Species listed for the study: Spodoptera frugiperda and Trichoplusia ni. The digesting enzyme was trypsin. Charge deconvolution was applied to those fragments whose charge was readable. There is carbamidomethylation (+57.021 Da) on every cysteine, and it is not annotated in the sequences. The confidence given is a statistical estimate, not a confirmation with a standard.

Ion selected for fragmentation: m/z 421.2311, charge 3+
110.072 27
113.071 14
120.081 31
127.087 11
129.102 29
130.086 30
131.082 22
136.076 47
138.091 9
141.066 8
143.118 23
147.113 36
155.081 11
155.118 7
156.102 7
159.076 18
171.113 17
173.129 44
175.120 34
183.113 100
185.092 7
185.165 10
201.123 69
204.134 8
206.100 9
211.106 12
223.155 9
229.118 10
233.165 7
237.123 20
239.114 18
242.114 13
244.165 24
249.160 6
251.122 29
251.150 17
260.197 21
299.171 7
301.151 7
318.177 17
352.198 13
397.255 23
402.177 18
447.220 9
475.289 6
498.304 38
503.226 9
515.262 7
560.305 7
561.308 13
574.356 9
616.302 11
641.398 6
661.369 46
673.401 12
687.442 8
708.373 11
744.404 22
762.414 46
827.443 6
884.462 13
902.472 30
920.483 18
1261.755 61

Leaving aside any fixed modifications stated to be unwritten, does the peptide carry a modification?
Modifications to report: none.

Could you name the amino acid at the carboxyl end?
The residue is lysine (K).

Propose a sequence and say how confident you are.
EVLGTTYTHIK
Probability: 0.99

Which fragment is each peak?
110.072 imm H; 129.102 y1-H2O; 130.086 y1-NH3; 136.076 imm Y; 147.113 y1; 201.123 a2; 211.106 b2-H2O; 229.118 b2; 260.197 y2; 352.198 internal THI; 397.255 y3; 402.177 internal YTH; 498.304 y4; 503.226 internal TYTH; 515.262 internal YTHI; 661.369 y5; 744.404 y6-H2O; 762.414 y6; 902.472 y8-H2O; 920.483 y8

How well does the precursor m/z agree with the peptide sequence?
A theoretical m/z of 421.2311 puts the error at +0.1 ppm.